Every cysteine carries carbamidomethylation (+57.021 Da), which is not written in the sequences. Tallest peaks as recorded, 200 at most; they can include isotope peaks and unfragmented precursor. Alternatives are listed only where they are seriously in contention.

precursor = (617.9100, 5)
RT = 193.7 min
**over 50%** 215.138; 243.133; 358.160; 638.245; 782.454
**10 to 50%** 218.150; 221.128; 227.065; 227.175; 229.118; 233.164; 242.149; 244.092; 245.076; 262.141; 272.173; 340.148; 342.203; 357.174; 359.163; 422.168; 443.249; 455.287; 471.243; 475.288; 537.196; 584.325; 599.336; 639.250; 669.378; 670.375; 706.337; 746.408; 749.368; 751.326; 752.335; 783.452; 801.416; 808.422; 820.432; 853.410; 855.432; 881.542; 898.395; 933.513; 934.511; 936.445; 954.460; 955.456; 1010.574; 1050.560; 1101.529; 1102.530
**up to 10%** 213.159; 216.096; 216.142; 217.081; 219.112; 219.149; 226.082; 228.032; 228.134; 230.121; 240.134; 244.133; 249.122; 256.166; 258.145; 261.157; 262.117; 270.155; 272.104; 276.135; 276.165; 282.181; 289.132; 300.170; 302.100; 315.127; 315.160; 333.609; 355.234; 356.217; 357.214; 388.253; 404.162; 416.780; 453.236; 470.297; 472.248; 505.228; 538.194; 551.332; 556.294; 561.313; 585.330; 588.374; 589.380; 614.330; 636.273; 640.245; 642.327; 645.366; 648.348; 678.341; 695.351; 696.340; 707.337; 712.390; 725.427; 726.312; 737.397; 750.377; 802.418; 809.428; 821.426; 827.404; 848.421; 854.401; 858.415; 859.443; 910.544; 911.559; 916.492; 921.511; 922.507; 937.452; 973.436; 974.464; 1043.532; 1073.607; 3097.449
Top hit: LEDLLQDAQ[Deamidated]DEKEQLNEYKGHLSGLAK - 0.30 or LEDLLQDAQDEKEQ[Deamidated]LNEYKGHLSGLAK - 0.30 or LEDLLQDAQDEKEQLN[Deamidated]EYKGHLSGLAK - 0.25 or LEDLLQDAQDEKEQLNEYKGHLSGLAK at M+1 - 0.10
From protein: Plectin (PLEC, Q15149)
Precursor neutral mass: 3084.514 Da
Peak assignments for the first candidate:
358.160: b3
215.138: a2
243.133: b2
782.454: y8
471.243: b4
218.150: y2
357.174: int LQD
475.288: y5
342.203: int DLL
443.249: a4
359.163: b3 13C
783.452: y8 13C
584.325: b5
242.149: int GLA
340.148: b3-H2O
588.374: y6
725.427: y7
258.145: int LSG
695.351: b6-NH3
315.127: int QDA
1073.607: y10
910.544: y9
827.404: b7
472.248: b4 13C
216.142: a2 13C
712.390: b6
240.134: int LSG-H2O
585.330: b5 13C
355.234: int LLQ
388.253: y4
589.380: y6 13C
453.236: b4-H2O

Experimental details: The sample analysed here came from Homo sapiens. Sample conditions: method: SILAC spike-in standard, Q Exactive LC-MS/MS. Proteins were subjected to digestion with trypsin. For these spectra the fragmentation method was HCD.